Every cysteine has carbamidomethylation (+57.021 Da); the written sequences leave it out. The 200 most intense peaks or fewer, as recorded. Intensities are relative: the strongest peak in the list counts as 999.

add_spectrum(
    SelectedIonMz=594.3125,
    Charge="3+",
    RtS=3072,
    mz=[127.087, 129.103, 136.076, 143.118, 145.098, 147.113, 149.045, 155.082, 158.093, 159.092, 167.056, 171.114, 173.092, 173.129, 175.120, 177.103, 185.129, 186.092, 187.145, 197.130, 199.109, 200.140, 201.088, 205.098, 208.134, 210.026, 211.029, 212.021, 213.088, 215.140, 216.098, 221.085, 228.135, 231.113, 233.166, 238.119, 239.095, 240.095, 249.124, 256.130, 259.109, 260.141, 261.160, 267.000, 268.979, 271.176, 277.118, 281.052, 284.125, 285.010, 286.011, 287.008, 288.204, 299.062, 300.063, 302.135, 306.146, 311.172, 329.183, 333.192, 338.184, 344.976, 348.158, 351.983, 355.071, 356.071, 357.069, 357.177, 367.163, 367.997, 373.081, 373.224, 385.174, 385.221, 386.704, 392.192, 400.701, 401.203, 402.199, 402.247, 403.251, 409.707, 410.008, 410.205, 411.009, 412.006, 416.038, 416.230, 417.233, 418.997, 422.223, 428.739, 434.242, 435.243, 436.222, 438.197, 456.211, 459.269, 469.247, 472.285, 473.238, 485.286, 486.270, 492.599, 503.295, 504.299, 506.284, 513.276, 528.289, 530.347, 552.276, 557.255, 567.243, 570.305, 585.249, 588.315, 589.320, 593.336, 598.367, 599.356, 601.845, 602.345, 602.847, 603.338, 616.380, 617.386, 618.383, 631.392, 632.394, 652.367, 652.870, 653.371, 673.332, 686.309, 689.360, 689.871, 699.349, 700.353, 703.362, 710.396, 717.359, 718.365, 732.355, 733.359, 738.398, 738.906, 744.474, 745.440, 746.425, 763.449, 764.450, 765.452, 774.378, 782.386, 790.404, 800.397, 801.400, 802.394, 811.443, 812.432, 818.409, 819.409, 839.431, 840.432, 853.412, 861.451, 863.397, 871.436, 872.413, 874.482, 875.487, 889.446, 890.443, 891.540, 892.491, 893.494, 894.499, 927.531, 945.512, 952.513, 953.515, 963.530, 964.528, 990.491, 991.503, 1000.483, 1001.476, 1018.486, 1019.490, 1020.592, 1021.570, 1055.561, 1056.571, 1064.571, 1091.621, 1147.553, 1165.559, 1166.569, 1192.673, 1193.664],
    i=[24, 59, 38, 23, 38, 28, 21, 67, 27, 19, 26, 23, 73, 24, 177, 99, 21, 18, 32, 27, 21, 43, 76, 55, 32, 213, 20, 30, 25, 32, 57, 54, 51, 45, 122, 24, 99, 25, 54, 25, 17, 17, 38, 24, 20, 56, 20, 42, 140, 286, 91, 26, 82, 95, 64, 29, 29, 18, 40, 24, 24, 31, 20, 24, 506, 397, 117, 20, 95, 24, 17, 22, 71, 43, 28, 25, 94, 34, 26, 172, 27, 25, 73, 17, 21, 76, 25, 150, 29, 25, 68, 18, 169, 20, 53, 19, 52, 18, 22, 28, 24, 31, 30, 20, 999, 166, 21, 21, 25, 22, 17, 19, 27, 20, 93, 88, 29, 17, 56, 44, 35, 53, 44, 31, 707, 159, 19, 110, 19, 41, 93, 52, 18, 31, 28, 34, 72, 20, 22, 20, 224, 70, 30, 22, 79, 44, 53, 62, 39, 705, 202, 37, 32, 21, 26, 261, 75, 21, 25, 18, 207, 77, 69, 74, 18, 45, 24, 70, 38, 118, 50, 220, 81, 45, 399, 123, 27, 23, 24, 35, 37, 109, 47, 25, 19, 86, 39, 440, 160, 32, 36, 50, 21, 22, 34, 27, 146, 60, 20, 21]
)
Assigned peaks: 503.295 [y4], 616.380 [y5], 763.449 [y6], 1018.486 [b10], 892.491 [y7], 800.397 [b8-H2O], 717.359 [b7], 889.446 [b9], 818.409 [b8], 764.450 [y6 13C], 175.120 [y1], 402.247 [y3], 434.242 [b4], 504.299 [y4 13C], 1019.490 [b10 13C], 617.386 [y5 13C], 416.230 [b4-H2O], 1165.559 [b11], 284.125 [internal PGE], 893.494 [y7 13C], 233.166 [internal FL-CO], 874.482 [y7-H2O], 963.530 [y8], 177.103 [internal GF-CO], 400.701 [b8-H2O^2], 588.315 [b6], 1000.483 [b10-H2O], 288.204 [y2], 890.443 [b9 13C], 819.409 [b8 13C], 201.088 [internal AE], 801.400 [b8-H2O 13C], 173.092 [internal TA], 699.349 [b7-H2O], 385.174 [internal TPGE], 718.365 [b7 13C], 871.436 [b9-H2O], 155.082 [internal PG], 745.440 [y6-H2O], 1166.569 [b11 13C], 216.098 [internal TN], 271.176 [y2-NH3], 598.367 [y5-H2O], 205.098 [internal GF], 249.124 [internal FT], 436.222 [b9-H2O^2], 456.211 [internal PGETA], 228.135 [internal NL], 875.487 [y7-H2O 13C], 964.528 [y8 13C], 231.113 [internal FT-H2O], 861.451 [a9], 599.356 [y5-NH3], 385.221 [y3-NH3], 200.140 [internal NL-CO], 329.183 [internal LTN], 746.425 [y6-NH3], 872.413 [b9-NH3], 145.098 [internal TA-CO], 261.160 [internal FL], 765.452 [y6 13C2], 401.203 [b8-H2O^2 13C], 187.145 [internal LT-CO], 215.140 [internal LT], 485.286 [y4-H2O], 486.270 [y4-NH3], 417.233 [b4-H2O 13C], 589.320 [b6 13C], 302.135 [internal ETA], 306.146 [internal GFT], 689.360 [a7], 158.093 [y1-NH3], 403.251 [y3 13C], 1147.553 [b11-H2O], 894.499 [y7 13C2], 197.130 [internal LT-H2O], 409.707 [b8^2], 990.491 [a10], 256.130 [internal TPG], 333.192 [b3], 127.087 [internal PG-CO], 238.119 [internal TPG-H2O], 945.512 [y8-H2O], 171.114 [internal TP-CO], 373.224 [y6-H2O^2], 1064.571 [y9], 199.109 [internal TP], 700.353 [b7-H2O 13C], 435.243 [b4 13C], 348.158 [internal AEF], 570.305 [b6-H2O], 277.118 [internal EF], 991.503 [a10 13C], 311.172 [internal LTN-H2O], 259.109 [internal EF-H2O], 410.205 [b8^2 13C]
Suggested sequence: KGFTPGETAEFLTNLR, probability 0.99
PTMs: none; Explained intensity: 65%; Organism: Gibberella zeae

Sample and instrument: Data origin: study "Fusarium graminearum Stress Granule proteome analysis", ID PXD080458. The origin of the sample is Fusarium graminearum. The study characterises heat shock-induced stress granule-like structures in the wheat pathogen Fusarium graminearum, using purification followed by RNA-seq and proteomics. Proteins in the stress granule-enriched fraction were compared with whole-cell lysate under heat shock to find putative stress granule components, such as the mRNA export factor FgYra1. Sample details: extract: stress granule-enriched fraction. Proteins were cut into peptides with trypsin. Analysis was carried out on Q Exactive.